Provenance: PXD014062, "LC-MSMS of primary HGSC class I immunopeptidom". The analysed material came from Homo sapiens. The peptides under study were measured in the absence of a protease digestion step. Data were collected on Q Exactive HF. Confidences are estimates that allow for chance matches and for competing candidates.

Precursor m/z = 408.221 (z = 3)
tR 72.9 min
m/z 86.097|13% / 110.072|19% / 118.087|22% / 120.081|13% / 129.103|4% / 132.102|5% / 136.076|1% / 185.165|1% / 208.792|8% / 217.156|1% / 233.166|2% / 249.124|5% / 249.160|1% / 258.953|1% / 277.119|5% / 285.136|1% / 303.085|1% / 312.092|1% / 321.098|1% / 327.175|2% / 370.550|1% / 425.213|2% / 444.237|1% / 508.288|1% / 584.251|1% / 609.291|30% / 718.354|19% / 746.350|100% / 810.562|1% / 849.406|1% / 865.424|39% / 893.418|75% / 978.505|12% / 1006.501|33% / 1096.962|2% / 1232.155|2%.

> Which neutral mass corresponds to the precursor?
Neutral mass = 3 × (m/z − 1.00728) = 1221.641 Da.

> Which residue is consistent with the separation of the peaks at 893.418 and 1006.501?
With a residue mass of 113.084, leucine or isoleucine (L/I) matches the gap of 113.083.

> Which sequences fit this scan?
1. REWHHFLVV: 99%

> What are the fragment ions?
* 86.097 = immonium L/I
* 110.072 = immonium H
* 118.087 = y(1)
* 120.081 = immonium F
* 217.156 = y(2)
* 285.136 = internal-HF
* 444.237 = a(3)
* 609.291 = b(4)
* 718.354 = a(5)
* 746.350 = b(5)
* 865.424 = a(6)
* 893.418 = b(6)
* 978.505 = a(7)
* 1006.501 = b(7)

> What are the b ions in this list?
b4, b5, b6 and b7.

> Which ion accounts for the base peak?
At m/z 746.350 the ion is b(5), which denotes the first 5 residues (REWHH), charge 1+.

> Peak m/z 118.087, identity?
Peak at m/z 118.087, assigned y(1): the last residue (V), charge 1+.